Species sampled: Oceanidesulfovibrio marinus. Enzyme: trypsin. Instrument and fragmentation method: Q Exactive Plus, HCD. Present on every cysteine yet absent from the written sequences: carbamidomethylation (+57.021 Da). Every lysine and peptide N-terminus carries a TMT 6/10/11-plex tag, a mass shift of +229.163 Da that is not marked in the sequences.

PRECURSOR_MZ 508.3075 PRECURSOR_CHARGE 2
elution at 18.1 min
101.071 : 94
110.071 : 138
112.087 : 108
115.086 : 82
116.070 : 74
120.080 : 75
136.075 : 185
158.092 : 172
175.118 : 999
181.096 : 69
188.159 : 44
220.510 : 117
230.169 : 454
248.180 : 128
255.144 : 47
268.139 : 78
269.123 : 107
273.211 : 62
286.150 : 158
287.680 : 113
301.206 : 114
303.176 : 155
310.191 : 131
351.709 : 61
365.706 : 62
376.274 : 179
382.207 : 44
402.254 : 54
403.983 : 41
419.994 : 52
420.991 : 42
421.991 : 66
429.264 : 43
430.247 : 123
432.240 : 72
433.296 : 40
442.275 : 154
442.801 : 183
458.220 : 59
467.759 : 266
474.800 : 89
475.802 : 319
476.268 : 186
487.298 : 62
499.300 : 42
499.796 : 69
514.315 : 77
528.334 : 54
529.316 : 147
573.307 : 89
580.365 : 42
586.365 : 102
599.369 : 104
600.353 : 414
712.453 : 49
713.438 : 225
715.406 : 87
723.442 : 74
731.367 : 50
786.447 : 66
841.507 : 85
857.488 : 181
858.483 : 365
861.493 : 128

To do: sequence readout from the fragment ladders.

The precursor has m/z 508.3075 and charge 2+, which gives a neutral mass of 1014.600 Da.

With water plus a proton (19.018) as the starting point, the y ladder from the C-terminus reads:
y1 175.118: +156.100 = R
y2 303.176: +128.058 = Q
y4 487.298: +184.122 = a gap that fits A + L/I (order open)
y5 586.365: +99.067 = V
y6 715.406: +129.041 = a gap consistent with E
Going from the last y ion to the whole peptide (MH+): 300.20 = A with the terminal +229.16

From a start of one proton (1.007), the b ions read from the N-terminal end:
b1 301.206: +300.199 = A with the terminal +229.16
b2 430.247: +129.041 = a gap consistent with E
b3 529.316: +99.069 = V
b4 600.353: +71.037 = A
b5 713.438: +113.085 = L/I
From the final b ion to the whole peptide (MH+ minus water): 284.16 = a gap that fits Q + R (order open)

Combined: A[gap 129.041]VALQR. These steps give only the mass of each gap. L stands for leucine or isoleucine, which have the same mass.

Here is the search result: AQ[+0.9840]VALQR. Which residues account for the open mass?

- Q[+0.9840]: calculated 129.043, observed 129.041
Calculated mass 1014.602 Da; observed 1014.600 Da.

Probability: 99%
Assigned peaks:
175.12,y(1)
230.17,tag ion
600.35,b(4)
713.44,b(5)
158.09,y(1)-17
286.15,y(2)-17
303.18,y(2)
529.32,b(3)
430.25,b(2)
301.21,b(1)
112.09,imm R-17
586.37,y(5)
101.07,imm Q
715.41,y(6)
499.80,parent-17^2
487.30,y(4)
273.21,a(1)
402.25,a(2)
499.30,parent-18^2